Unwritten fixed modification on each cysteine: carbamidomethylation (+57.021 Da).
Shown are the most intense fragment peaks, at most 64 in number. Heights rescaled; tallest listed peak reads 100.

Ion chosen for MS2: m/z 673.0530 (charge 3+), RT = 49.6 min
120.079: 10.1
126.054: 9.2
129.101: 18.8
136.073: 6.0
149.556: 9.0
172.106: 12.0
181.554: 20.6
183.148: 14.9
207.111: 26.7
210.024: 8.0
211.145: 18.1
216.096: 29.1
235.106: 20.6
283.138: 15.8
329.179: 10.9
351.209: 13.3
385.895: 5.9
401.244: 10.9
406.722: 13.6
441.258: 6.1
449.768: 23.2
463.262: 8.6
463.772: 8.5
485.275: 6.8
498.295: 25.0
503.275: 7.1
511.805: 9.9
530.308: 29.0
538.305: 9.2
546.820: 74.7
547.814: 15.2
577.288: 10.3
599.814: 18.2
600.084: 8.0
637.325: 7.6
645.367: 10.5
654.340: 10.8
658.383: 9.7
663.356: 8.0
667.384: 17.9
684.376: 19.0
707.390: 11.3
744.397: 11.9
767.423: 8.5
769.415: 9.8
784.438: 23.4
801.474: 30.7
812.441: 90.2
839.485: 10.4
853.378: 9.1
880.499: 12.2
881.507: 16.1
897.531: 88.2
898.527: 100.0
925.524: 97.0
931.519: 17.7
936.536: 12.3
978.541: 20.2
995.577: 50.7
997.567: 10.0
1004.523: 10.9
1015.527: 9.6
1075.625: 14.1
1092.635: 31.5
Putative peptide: RPYLPGQLPPPPLYRPR, 90%
PTMs: none
Elemental formula: C96H149N27O21
Calculated mass: 2016.1421 Da
Matched intensity: 65%
Cleavages seen: 7 of 16
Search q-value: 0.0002
Neutral mass: 2016.137 Da
Labelled peaks: y7 at 898.527, b8 at 925.524, b7 at 812.441, a8 at 897.531, y9^2 at 546.820, y8 at 995.577, y9 at 1092.635, y6 at 801.474, b4 at 530.308, y8^2 at 498.295, y6-NH3 at 784.438, y7^2 at 449.768, y8-NH3 at 978.541, b6 at 684.376, internal LP at 211.145, y11^2 at 667.384, y7-NH3 at 881.507, internal PGQ at 283.138, internal LP-CO at 183.148, b7^2 at 406.722, y6^2 at 401.244, y9-NH3^2 at 538.305, b8^2 at 463.262, b9-NH3^2 at 503.275, y7-NH3^2 at 441.258, imm(Y) at 136.073

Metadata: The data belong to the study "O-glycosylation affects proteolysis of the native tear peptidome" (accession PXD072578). organism=Homo sapiens. Conditions of this sample: material: tear fluid; extract: endogenous peptides (10 kDa filtrate). There was no protease digestion in this experiment. For these measurements the instrument was Orbitrap Eclipse and fragmentation was done by HCD.